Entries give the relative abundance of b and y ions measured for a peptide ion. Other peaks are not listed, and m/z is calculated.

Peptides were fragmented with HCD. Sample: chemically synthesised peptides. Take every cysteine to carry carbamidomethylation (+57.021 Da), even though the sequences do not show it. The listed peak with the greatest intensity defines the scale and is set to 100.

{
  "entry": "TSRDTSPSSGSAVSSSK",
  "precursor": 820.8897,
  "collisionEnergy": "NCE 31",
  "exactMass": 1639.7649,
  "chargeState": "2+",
  "peaks": [
  {"mz": 147.1128, "intensity": 24, "ann": "y1"},
  {"mz": 234.1448, "intensity": 49, "ann": "y2"},
  {"mz": 321.1768, "intensity": 45, "ann": "y3"},
  {"mz": 345.1881, "intensity": 7, "ann": "b3"},
  {"mz": 408.2089, "intensity": 100, "ann": "y4"},
  {"mz": 460.2094, "intensity": 24, "ann": "b9++"},
  {"mz": 460.2150, "intensity": 24, "ann": "b4"},
  {"mz": 488.7202, "intensity": 12, "ann": "b10++"},
  {"mz": 507.2773, "intensity": 29, "ann": "y5"},
  {"mz": 532.2361, "intensity": 25, "ann": "b11++"},
  {"mz": 561.2627, "intensity": 12, "ann": "b5"},
  {"mz": 567.7547, "intensity": 28, "ann": "b12++"},
  {"mz": 578.3144, "intensity": 12, "ann": "y6"},
  {"mz": 617.2889, "intensity": 20, "ann": "b13++"},
  {"mz": 648.2947, "intensity": 31, "ann": "b6"},
  {"mz": 660.8049, "intensity": 9, "ann": "b14++"},
  {"mz": 665.3464, "intensity": 8, "ann": "y7"},
  {"mz": 722.3679, "intensity": 12, "ann": "y8"},
  {"mz": 770.3659, "intensity": 7, "ann": "y16++"},
  {"mz": 809.4000, "intensity": 15, "ann": "y9"},
  {"mz": 832.3795, "intensity": 12, "ann": "b8"},
  {"mz": 919.4116, "intensity": 17, "ann": "b9"},
  {"mz": 976.4330, "intensity": 8, "ann": "b10"},
  {"mz": 993.4847, "intensity": 43, "ann": "y11"},
  {"mz": 1063.4651, "intensity": 20, "ann": "b11"},
  {"mz": 1080.5167, "intensity": 14, "ann": "y12"},
  {"mz": 1134.5022, "intensity": 58, "ann": "b12"},
  {"mz": 1181.5645, "intensity": 17, "ann": "y13"},
  {"mz": 1233.5706, "intensity": 69, "ann": "b13"},
  {"mz": 1296.5914, "intensity": 8, "ann": "y14"},
  {"mz": 1320.6027, "intensity": 34, "ann": "b14"},
  {"mz": 1407.6346, "intensity": 22, "ann": "b15"},
  {"mz": 1494.6666, "intensity": 14, "ann": "b16"}
]
}

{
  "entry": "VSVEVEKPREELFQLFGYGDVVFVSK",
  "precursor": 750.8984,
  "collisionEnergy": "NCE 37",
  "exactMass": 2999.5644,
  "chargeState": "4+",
  "peaks": [
  {"mz": 147.1128, "intensity": 17, "ann": "y1"},
  {"mz": 187.1077, "intensity": 68, "ann": "b2"},
  {"mz": 234.1448, "intensity": 85, "ann": "y2"},
  {"mz": 286.1761, "intensity": 18, "ann": "b3"},
  {"mz": 333.2133, "intensity": 42, "ann": "y3"},
  {"mz": 415.2187, "intensity": 81, "ann": "b4"},
  {"mz": 428.2261, "intensity": 2, "ann": "b11+++"},
  {"mz": 480.2816, "intensity": 87, "ann": "y4"},
  {"mz": 507.2687, "intensity": 4, "ann": "y9++"},
  {"mz": 514.2871, "intensity": 21, "ann": "b5"},
  {"mz": 514.9436, "intensity": 2, "ann": "b13+++"},
  {"mz": 557.6298, "intensity": 2, "ann": "b14+++"},
  {"mz": 577.3142, "intensity": 3, "ann": "b10++"},
  {"mz": 579.3501, "intensity": 55, "ann": "y5"},
  {"mz": 609.3137, "intensity": 3, "ann": "y11++"},
  {"mz": 641.8355, "intensity": 19, "ann": "b11++"},
  {"mz": 643.3297, "intensity": 13, "ann": "b6"},
  {"mz": 678.4185, "intensity": 29, "ann": "y6"},
  {"mz": 698.3776, "intensity": 43, "ann": "b12++"},
  {"mz": 771.4247, "intensity": 7, "ann": "b7"},
  {"mz": 771.9117, "intensity": 43, "ann": "b13++"},
  {"mz": 793.4454, "intensity": 22, "ann": "y7"},
  {"mz": 803.4192, "intensity": 2, "ann": "y14++"},
  {"mz": 835.9410, "intensity": 97, "ann": "b14++"},
  {"mz": 850.4669, "intensity": 100, "ann": "y8"},
  {"mz": 892.4831, "intensity": 21, "ann": "b15++"},
  {"mz": 924.4825, "intensity": 2, "ann": "y16++"},
  {"mz": 966.0173, "intensity": 2, "ann": "b16++"},
  {"mz": 994.5280, "intensity": 6, "ann": "b17++"},
  {"mz": 1013.5302, "intensity": 35, "ann": "y9"},
  {"mz": 1070.5516, "intensity": 58, "ann": "y10"},
  {"mz": 1104.5704, "intensity": 2, "ann": "b19++"},
  {"mz": 1162.0839, "intensity": 6, "ann": "b20++"},
  {"mz": 1217.6201, "intensity": 20, "ann": "y11"},
  {"mz": 1282.6637, "intensity": 6, "ann": "b11"},
  {"mz": 1330.7042, "intensity": 2, "ann": "y12"},
  {"mz": 1395.7478, "intensity": 6, "ann": "b12"},
  {"mz": 1542.8163, "intensity": 10, "ann": "b13"},
  {"mz": 1670.8748, "intensity": 4, "ann": "b14"}
]
}

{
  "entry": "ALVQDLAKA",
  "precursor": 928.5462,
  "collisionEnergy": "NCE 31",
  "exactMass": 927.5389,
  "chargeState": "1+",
  "peaks": [
  {"mz": 185.1284, "intensity": 37, "ann": "b2"},
  {"mz": 218.1499, "intensity": 16, "ann": "y2"},
  {"mz": 284.1969, "intensity": 31, "ann": "b3"},
  {"mz": 289.1870, "intensity": 21, "ann": "y3"},
  {"mz": 402.2711, "intensity": 30, "ann": "y4"},
  {"mz": 517.2980, "intensity": 30, "ann": "y5"},
  {"mz": 527.2824, "intensity": 100, "ann": "b5"},
  {"mz": 640.3665, "intensity": 41, "ann": "b6"},
  {"mz": 645.3566, "intensity": 22, "ann": "y6"},
  {"mz": 711.4036, "intensity": 29, "ann": "b7"},
  {"mz": 744.4250, "intensity": 14, "ann": "y7"}
]
}

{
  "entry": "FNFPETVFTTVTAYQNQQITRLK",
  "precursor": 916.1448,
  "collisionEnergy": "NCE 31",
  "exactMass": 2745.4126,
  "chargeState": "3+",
  "peaks": [
  {"mz": 147.1128, "intensity": 7, "ann": "y1"},
  {"mz": 262.1186, "intensity": 100, "ann": "b2"},
  {"mz": 409.1870, "intensity": 17, "ann": "b3"},
  {"mz": 416.2980, "intensity": 3, "ann": "y3"},
  {"mz": 517.3456, "intensity": 5, "ann": "y4"},
  {"mz": 732.4019, "intensity": 5, "ann": "y12++"},
  {"mz": 781.9361, "intensity": 5, "ann": "y13++"},
  {"mz": 832.4600, "intensity": 10, "ann": "y14++"},
  {"mz": 882.9838, "intensity": 12, "ann": "y15++"},
  {"mz": 956.5180, "intensity": 29, "ann": "y16++"},
  {"mz": 1000.5898, "intensity": 5, "ann": "y8"},
  {"mz": 1006.0522, "intensity": 12, "ann": "y17++"},
  {"mz": 1056.5760, "intensity": 18, "ann": "y18++"},
  {"mz": 1121.0973, "intensity": 10, "ann": "y19++"},
  {"mz": 1128.6484, "intensity": 9, "ann": "y9"},
  {"mz": 1169.6237, "intensity": 57, "ann": "y20++"},
  {"mz": 1291.7117, "intensity": 13, "ann": "y10"},
  {"mz": 1300.6608, "intensity": 6, "ann": "b22++"},
  {"mz": 1362.7488, "intensity": 11, "ann": "y11"},
  {"mz": 1463.7965, "intensity": 15, "ann": "y12"}
]
}

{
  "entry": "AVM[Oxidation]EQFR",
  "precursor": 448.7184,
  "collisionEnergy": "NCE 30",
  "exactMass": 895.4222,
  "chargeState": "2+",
  "peaks": [
  {"mz": 171.1128, "intensity": 35, "ann": "b2"},
  {"mz": 175.1190, "intensity": 12, "ann": "y1"},
  {"mz": 318.1482, "intensity": 8, "ann": "b3"},
  {"mz": 322.1874, "intensity": 14, "ann": "y2"},
  {"mz": 363.6656, "intensity": 18, "ann": "y5++"},
  {"mz": 413.1998, "intensity": 10, "ann": "y6++"},
  {"mz": 447.1908, "intensity": 1, "ann": "b4"},
  {"mz": 450.2459, "intensity": 23, "ann": "y3"},
  {"mz": 579.2885, "intensity": 64, "ann": "y4"},
  {"mz": 726.3239, "intensity": 100, "ann": "y5"},
  {"mz": 825.3923, "intensity": 2, "ann": "y6"}
]
}

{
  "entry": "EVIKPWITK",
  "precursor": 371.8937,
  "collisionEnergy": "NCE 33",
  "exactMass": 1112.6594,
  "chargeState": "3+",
  "peaks": [
  {"mz": 147.1128, "intensity": 33, "ann": "y1"},
  {"mz": 248.1605, "intensity": 41, "ann": "y2"},
  {"mz": 322.6920, "intensity": 16, "ann": "y5++"},
  {"mz": 361.2445, "intensity": 29, "ann": "y3"},
  {"mz": 386.7394, "intensity": 12, "ann": "y6++"},
  {"mz": 547.3239, "intensity": 20, "ann": "y4"},
  {"mz": 644.3766, "intensity": 100, "ann": "y5"},
  {"mz": 772.4716, "intensity": 8, "ann": "y6"}
]
}

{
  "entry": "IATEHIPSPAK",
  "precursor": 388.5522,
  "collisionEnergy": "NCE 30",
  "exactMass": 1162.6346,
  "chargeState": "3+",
  "peaks": [
  {"mz": 147.1128, "intensity": 50, "ann": "y1"},
  {"mz": 185.1284, "intensity": 17, "ann": "b2"},
  {"mz": 218.1499, "intensity": 18, "ann": "y2"},
  {"mz": 250.1474, "intensity": 9, "ann": "y5++"},
  {"mz": 276.6425, "intensity": 4, "ann": "b5++"},
  {"mz": 315.2027, "intensity": 64, "ann": "y3"},
  {"mz": 375.2189, "intensity": 23, "ann": "y7++"},
  {"mz": 402.2347, "intensity": 20, "ann": "y4"},
  {"mz": 439.7402, "intensity": 9, "ann": "y8++"},
  {"mz": 490.2640, "intensity": 24, "ann": "y9++"},
  {"mz": 499.2875, "intensity": 100, "ann": "y5"},
  {"mz": 525.7825, "intensity": 47, "ann": "y10++"},
  {"mz": 552.2776, "intensity": 44, "ann": "b5"},
  {"mz": 612.3715, "intensity": 22, "ann": "y6"},
  {"mz": 749.4304, "intensity": 15, "ann": "y7"},
  {"mz": 878.4730, "intensity": 6, "ann": "y8"}
]
}

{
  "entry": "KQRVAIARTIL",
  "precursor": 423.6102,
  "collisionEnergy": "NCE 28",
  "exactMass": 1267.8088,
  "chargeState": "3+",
  "peaks": [
  {"mz": 132.1019, "intensity": 9, "ann": "y1"},
  {"mz": 256.6688, "intensity": 2, "ann": "b4++"},
  {"mz": 292.1874, "intensity": 5, "ann": "b5++"},
  {"mz": 343.7316, "intensity": 2, "ann": "y6++"},
  {"mz": 348.7294, "intensity": 2, "ann": "b6++"},
  {"mz": 413.2619, "intensity": 1, "ann": "b3"},
  {"mz": 502.3347, "intensity": 3, "ann": "y4"},
  {"mz": 506.8349, "intensity": 9, "ann": "y9++"},
  {"mz": 512.8223, "intensity": 2, "ann": "b9++"},
  {"mz": 569.3644, "intensity": 8, "ann": "b10++"},
  {"mz": 570.8642, "intensity": 100, "ann": "y10++"},
  {"mz": 573.3719, "intensity": 21, "ann": "y5"},
  {"mz": 583.3674, "intensity": 3, "ann": "b5"},
  {"mz": 686.4559, "intensity": 12, "ann": "y6"},
  {"mz": 757.4930, "intensity": 5, "ann": "y7"},
  {"mz": 856.5615, "intensity": 2, "ann": "y8"}
]
}